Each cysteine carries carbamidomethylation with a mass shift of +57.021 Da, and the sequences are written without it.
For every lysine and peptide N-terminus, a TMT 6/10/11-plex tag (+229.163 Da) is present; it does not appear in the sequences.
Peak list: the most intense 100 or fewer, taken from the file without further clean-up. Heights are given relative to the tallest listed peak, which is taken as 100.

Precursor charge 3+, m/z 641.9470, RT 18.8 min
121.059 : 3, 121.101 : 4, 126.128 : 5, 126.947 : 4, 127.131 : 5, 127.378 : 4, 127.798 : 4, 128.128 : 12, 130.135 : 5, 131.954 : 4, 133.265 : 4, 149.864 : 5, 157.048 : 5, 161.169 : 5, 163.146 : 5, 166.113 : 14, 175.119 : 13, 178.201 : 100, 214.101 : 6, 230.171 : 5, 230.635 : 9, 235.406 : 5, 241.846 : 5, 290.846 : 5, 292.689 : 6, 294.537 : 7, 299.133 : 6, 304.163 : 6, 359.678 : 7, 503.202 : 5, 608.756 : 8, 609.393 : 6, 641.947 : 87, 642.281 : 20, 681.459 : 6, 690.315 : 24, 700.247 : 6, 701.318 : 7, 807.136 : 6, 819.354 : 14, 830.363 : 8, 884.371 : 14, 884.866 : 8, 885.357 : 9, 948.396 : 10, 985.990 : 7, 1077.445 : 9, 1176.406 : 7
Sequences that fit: {"ESEDEEEEEEERR": "very high"}
Mods: only the fixed ones | Elemental formula: C72[13C]4H119N20[15N]O37 | Mass error: +0.6 ppm | Intensity explained: 50% | Bonds covered: 8 of 12 | Organism: Mus musculus | Measured neutral mass: 1922.819 Da | Stretches of unproven order: E1-D4
Peak identities: 175.119 = y1 | 166.113 = y2 2+ | 230.635 = y3 2+ | 359.678 = y5 2+ | 690.315 = b4 | 819.354 = b5 | 948.396 = b6 | 1077.445 = b7 | 701.318 = y5-NH3 | 830.363 = y6-NH3 | 608.756 = y9-H2O 2+ | 641.947 = prec 3+ | 230.171 = tag ion | 126.128 = reporter | 127.131 = reporter | 128.128 = reporter | 130.135 = reporter | 642.281 = prec 3+ isotope

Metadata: The biological material was derived from Mus musculus. Recorded for this sample: run type: fraction series; material: liver; genotype: Hlcs floxed; time: 24 h fasted; tmt mix: eGFP-injected control and iCre-injected Hlcs liver knockout; fraction: 15. Proteins were digested with trypsin. Measured on Orbitrap Fusion Lumos (HCD).